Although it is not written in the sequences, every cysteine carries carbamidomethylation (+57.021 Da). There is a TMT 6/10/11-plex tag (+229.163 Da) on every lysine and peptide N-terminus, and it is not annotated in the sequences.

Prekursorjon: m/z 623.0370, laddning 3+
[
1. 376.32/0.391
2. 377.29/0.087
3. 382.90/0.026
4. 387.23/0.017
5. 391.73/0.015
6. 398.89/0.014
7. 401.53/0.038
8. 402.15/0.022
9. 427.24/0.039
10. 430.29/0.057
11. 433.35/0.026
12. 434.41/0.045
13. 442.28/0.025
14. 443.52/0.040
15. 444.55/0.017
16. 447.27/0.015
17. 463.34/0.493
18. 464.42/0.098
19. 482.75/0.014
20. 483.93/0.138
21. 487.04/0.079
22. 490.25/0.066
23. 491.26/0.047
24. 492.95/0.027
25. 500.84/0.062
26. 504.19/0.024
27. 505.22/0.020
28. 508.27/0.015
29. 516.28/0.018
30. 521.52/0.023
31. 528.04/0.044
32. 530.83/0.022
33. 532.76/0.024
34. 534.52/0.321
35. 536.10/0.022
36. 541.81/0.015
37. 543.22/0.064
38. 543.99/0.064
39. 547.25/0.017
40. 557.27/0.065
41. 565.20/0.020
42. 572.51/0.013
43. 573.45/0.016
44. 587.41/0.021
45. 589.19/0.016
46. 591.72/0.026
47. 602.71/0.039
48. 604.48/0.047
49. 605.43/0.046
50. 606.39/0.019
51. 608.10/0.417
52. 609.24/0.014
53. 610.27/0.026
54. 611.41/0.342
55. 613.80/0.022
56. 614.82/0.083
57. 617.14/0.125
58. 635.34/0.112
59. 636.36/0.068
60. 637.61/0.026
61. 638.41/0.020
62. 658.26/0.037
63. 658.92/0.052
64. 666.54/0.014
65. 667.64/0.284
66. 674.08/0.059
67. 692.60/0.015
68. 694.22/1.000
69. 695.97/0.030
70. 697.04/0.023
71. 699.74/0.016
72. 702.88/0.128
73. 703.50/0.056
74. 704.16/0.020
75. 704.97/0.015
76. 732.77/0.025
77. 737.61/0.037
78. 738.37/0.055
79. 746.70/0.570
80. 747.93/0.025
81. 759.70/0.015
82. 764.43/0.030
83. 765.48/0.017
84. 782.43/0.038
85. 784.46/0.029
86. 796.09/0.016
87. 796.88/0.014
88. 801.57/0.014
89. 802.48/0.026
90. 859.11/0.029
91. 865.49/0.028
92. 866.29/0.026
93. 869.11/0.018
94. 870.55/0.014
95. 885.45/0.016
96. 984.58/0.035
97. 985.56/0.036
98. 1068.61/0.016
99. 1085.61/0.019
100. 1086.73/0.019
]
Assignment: LNDVITVTFTASK
Estimated probability: 0.99
Mods: only the fixed ones
Theoretical neutral mass: 1866.0868 Da
Explained intensity: 58%
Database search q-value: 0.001
Residues whose order the peaks leave open: L1-I5, T6-V7
Ion assignments: b11-H2O^2 (694.22) | b12^2 (746.70) | y2 (463.34) | b9-H2O^2 (608.10) | y1 (376.32) | y3 (534.52) | b10^2 (667.64) | b7-H2O^2 (483.93) | b11^2 (702.88) | y4 (635.34) | y2+i (464.42) | y1+i (377.29) | y5 (782.43) | b7 (984.58) | b5 (784.46)

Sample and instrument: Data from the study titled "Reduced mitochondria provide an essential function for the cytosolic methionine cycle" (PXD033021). Species of origin: Paratrimastix pyriformis. Experimental condition: material: cells; tmt channels: differential centrifugation subcellular fractions (LOPIT). The sample was digested using trypsin. The instrument was Orbitrap Fusion, and the fragmentation method was CID. The fragment scans are low resolution (about ±0.5 m/z).